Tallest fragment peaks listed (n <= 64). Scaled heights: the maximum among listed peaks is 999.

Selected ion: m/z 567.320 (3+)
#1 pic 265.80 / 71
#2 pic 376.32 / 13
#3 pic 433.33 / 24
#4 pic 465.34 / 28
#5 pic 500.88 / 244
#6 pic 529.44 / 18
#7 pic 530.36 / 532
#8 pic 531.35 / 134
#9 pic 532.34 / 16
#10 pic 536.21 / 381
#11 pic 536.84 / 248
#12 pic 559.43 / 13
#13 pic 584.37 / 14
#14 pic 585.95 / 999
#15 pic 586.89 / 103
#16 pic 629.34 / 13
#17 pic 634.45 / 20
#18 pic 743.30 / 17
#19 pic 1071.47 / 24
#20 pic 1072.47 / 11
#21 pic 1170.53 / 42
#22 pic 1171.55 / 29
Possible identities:
* (+229.16)-DS(+27.99)PSVWAAVPGK(+229.16), favoured
* (+229.16)-DSPS(+27.99)VWAAVPGK(+229.16), outside chance
The peaks do not settle the modification site.
Source protein: Profilin-1 (PFN1, P07737)
Position in protein: 27-38
Protein's organism: Homo sapiens
Measured neutral mass: 1698.938 Da
Labelled peaks, taking the likeliest candidate:
- 376.32: y1
- 433.33: y2
- 530.36: y3
- 265.80: y3++
- 629.34: y4
- 743.30: b5
- 465.34: b6++
- 500.88: b7++
- 1071.47: b8
- 536.21: b8++
- 1170.53: b9
- 585.95: b9++
- 634.45: b10++
- 531.35: y3 iso1
- 1072.47: b8 iso1
- 1171.55: b9 iso1

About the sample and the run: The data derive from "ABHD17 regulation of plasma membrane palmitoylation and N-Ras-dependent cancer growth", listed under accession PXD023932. This one is from Homo sapiens. The sample: strain: OCI-AML3; material: cells. Enzyme used for proteolysis: trypsin. Fragmented by CID. Fragment m/z values are accurate only to about 0.5.